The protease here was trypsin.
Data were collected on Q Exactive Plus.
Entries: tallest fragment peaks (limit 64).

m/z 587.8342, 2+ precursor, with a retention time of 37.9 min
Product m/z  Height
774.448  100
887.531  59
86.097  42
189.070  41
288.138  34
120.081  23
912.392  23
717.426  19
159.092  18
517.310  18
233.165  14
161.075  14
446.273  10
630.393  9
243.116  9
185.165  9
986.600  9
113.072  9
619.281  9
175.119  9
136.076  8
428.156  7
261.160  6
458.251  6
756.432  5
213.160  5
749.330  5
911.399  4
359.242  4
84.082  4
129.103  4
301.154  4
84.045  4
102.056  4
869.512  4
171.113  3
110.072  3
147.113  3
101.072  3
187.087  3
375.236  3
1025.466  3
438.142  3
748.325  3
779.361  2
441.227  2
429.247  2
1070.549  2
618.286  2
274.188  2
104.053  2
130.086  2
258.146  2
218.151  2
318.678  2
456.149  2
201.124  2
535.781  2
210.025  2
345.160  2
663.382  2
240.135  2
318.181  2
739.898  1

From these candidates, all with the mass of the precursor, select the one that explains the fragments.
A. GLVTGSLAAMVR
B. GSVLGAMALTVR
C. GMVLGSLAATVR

Answer: C
b and y ion matches: 3 for A, 3 for B and 12 for C.

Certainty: very strong
Fragment assignments: 175.119 y1, 274.188 y2, 375.236 y3, 446.273 y4, 517.310 y5, 630.393 y6, 717.426 y7, 774.448 y8, 887.531 y9, 986.600 y10, 189.070 b2, 288.138 b3, 429.247 y4-NH3, 756.432 y8-H2O, 161.075 a2, 171.113 internal LG, 185.165 internal VL-CO, 201.124 internal SL, 213.160 internal VL, 240.135 internal LGS-H2O, 258.146 internal LGS, 86.097 immonium L/I, 104.053 immonium M